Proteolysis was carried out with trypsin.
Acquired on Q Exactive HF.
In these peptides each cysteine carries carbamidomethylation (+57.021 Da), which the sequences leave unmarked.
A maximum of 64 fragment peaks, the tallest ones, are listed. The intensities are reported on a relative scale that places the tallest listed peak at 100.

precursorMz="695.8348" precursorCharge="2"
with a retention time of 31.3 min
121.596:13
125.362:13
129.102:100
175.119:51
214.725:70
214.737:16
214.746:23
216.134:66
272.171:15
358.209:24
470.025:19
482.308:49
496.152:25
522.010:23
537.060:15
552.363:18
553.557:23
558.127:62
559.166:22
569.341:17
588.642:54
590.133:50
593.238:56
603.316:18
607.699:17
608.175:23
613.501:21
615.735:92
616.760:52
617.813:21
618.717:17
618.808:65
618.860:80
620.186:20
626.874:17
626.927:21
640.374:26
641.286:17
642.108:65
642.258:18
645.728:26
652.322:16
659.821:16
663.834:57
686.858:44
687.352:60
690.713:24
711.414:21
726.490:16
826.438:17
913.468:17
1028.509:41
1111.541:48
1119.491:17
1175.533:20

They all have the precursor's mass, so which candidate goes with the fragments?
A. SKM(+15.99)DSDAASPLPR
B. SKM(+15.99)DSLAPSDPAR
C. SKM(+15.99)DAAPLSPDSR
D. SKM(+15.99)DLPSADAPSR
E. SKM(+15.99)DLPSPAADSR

It's A: SKM(+15.99)DSDAASPLPR. b and y ions with a match: 13 for A, 7 for B, 6 for C, 6 for D and 6 for E.

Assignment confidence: high, 99%
Assigned peaks: 216.134 b2 | 663.834 parent-CH4SO++ | 175.119 y1 | 482.308 y4 | 1111.541 y11-CH4SO | 1028.509 y10 | 640.374 y6 | 711.414 y7 | 1175.533 y11 | 913.468 y9 | 569.341 y5 | 826.438 y8 | 1119.491 b11 | 652.322 y12++ | 272.171 y2